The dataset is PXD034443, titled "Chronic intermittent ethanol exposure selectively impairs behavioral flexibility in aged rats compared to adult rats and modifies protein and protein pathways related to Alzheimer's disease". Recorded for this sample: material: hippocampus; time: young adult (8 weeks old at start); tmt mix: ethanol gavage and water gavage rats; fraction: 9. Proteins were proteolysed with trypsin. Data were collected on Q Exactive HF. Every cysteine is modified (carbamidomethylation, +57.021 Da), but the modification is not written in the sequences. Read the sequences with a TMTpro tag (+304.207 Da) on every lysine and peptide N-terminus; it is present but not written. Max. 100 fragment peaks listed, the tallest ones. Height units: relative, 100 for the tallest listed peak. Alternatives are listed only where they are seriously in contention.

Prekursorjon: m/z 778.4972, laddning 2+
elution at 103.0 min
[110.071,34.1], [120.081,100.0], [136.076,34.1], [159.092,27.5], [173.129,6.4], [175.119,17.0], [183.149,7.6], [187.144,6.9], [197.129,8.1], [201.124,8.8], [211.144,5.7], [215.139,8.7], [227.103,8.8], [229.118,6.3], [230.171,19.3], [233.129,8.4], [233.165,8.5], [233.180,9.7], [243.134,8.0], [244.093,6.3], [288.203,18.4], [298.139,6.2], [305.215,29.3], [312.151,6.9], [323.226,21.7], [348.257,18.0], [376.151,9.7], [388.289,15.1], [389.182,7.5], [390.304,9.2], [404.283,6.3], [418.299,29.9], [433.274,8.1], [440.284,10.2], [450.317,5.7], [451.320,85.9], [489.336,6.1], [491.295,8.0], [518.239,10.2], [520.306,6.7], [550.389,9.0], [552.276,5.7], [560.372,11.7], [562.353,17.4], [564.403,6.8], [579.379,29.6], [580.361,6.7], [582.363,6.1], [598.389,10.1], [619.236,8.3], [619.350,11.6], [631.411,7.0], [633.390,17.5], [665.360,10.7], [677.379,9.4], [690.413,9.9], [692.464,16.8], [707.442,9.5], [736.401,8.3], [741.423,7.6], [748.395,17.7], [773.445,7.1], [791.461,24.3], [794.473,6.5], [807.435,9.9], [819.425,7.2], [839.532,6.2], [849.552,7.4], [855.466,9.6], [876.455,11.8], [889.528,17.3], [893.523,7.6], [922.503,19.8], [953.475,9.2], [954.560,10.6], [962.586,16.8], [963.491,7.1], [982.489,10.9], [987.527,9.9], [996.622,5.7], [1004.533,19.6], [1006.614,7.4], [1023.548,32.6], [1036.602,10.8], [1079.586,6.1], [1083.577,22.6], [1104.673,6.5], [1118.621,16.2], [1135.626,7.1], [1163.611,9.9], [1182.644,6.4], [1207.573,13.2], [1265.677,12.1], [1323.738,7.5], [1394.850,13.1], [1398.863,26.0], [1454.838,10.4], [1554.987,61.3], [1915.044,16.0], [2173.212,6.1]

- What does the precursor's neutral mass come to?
  Mass (neutral) 1554.980 Da, computed as (m/z − 1.00728) × 2.

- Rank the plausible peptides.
  LAAFWLVK (prob. 0.99)

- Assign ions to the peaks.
  120.081 (Imm-F), 159.092 (Imm-W), 305.215 (whole tag), 390.304 (a1), 418.299 (b1), 451.320 (y1), 489.336 (b2), 550.389 (y2), 560.372 (b3), 707.442 (b4), 849.552 (y4), 893.523 (b5), 996.622 (y5), 1006.614 (b6)

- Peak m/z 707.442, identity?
  m/z 707.442 is due to b4, that is, the first 4 residues (LAAF), charge 1+.